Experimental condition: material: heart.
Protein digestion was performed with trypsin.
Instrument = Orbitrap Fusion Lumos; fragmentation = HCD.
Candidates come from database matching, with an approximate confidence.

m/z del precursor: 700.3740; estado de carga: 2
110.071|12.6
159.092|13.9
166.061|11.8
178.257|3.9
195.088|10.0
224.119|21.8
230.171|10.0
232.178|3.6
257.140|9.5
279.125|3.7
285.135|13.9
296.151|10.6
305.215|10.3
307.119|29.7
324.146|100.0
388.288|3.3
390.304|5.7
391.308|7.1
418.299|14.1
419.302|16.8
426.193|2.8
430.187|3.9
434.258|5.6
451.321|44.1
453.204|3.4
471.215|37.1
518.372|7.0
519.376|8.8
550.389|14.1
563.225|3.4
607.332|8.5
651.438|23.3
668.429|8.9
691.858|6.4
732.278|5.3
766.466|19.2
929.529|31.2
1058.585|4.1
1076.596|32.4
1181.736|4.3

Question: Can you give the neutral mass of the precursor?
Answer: (m/z − 1.00728) × 2 = 1398.733 Da.

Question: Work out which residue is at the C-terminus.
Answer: It is lysine (K).

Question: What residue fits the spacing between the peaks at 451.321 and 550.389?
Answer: It works out to 99.068, which fits valine (V) (residue mass 99.068).

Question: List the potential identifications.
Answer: WHFYDTVK(+304.21)
Reliability: very strong, 99%

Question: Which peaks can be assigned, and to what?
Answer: {"imm H": 110.071, "imm W": 159.092, "int HF-CO": 257.140, "int HF": 285.135, "a2": 296.151, "whole tag": 305.215, "b2": 324.146, "y1": 451.321, "b3-H2O": 453.204, "b3": 471.215, "y2": 550.389, "int HFYD": 563.225, "y7++": 607.332, "y3": 651.438, "p-NH3++": 691.858, "y4": 766.466, "y5": 929.529, "y6-H2O": 1058.585, "y6": 1076.596}

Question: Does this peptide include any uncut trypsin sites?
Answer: No.

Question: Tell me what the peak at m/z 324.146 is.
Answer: The annotation at m/z 324.146 is b2, which stands for the first 2 residues (WH), charge 1+.